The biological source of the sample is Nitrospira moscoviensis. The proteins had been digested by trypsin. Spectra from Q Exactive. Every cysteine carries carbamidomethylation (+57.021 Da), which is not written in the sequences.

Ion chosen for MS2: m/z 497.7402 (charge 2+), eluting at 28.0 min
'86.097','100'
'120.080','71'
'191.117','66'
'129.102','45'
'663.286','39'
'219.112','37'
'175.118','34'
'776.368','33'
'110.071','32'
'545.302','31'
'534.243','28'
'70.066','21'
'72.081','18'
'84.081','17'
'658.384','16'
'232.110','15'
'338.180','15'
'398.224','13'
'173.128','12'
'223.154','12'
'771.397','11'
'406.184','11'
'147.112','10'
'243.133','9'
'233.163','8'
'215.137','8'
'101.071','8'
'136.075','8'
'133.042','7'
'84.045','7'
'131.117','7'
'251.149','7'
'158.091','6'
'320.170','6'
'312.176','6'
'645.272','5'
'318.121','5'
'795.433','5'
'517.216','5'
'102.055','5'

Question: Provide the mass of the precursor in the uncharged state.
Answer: 993.466 Da, which is the difference m/z − 1.00728 multiplied by 2.

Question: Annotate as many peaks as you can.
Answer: 84.045: imm E-H2O, 86.097: imm L/I, 101.071: imm Q, 102.055: imm E, 120.080: imm F, 133.042: imm C(cam), 158.091: y1-NH3, 175.118: y1, 191.117: a2, 215.137: internal LE-CO, 219.112: b2, 243.133: internal LE, 318.121: y2-NH3, 406.184: y3, 517.216: y4-NH3, 534.243: y4, 645.272: y5-H2O, 663.286: y5, 776.368: y6

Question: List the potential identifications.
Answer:
* AFLEQACR - confident